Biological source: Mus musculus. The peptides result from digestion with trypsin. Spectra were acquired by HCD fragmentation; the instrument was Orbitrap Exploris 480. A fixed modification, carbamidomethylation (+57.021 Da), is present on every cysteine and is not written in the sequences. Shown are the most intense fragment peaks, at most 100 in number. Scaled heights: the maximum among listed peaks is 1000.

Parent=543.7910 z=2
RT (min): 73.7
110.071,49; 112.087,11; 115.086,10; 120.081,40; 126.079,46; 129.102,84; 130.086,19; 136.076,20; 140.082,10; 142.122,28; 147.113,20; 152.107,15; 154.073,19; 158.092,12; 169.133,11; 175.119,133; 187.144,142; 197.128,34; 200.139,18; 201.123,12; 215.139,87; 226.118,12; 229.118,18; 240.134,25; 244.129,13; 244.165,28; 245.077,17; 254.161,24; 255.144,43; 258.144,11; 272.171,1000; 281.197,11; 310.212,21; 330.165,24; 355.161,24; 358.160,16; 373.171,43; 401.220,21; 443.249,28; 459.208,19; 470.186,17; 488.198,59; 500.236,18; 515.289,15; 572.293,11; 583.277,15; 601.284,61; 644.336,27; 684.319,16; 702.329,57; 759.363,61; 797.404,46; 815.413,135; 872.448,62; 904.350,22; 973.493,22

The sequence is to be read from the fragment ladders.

For precursor m/z 543.7910 and charge 2+: neutral mass 1085.567 Da.

y series, reading in from the C-terminus, initial value water plus a proton (19.018):
y1 175.119: +156.101 = R
y2 272.171: +97.052 = P
y4 515.289: +243.118 = possibly D + K, or G + W, or R + S
y5 644.336: +129.047 = E
y6 759.363: +115.027 = D
y7 872.448: +113.085 = L/I
y8 973.493: +101.045 = T
Remainder from the last y ion to MH+: 113.08 = L/I

b ions: N-terminus first, starting mass one proton (1.007):
b2 215.139: +214.132 = possibly L/I + T
b4 443.249: +228.110 = possibly D + L/I, or E + V, or M + P
b5 572.293: +129.044 = E
b7 815.413: +243.120 = possibly D + K, or G + W, or R + S
MH+ - H2O - last b ion: 253.15 = possibly P + R

Reading, N- to C-terminus: LTLDE<243.120>PR (unresolved stretches are given as masses). L = Leu or Ile.

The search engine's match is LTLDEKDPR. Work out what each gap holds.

243.120 = KD (calculated 243.122)
Whole peptide: calculated 1085.572 Da, measured 1085.567.

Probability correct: 99%
Assigned peaks:
112.09  Imm-R-NH3
158.09  y1-NH3
175.12  y1
187.14  a2
197.13  b2-H2O
201.12  internal-LD-CO
215.14  b2
229.12  internal-LD
240.13  internal-EK-H2O
244.13  internal-KD
245.08  internal-DE
254.16  y2-H2O
255.14  y2-NH3
258.14  internal-EK
272.17  y2
310.21  b3-H2O
330.17  internal-TLD
355.16  internal-DEK-H2O
358.16  internal-LDE
373.17  internal-DEK
443.25  b4
459.21  internal-TLDE
488.20  internal-DEKD
515.29  y4
572.29  b5
644.34  y5
759.36  y6
797.40  b7-H2O
815.41  b7
872.45  y7
973.49  y8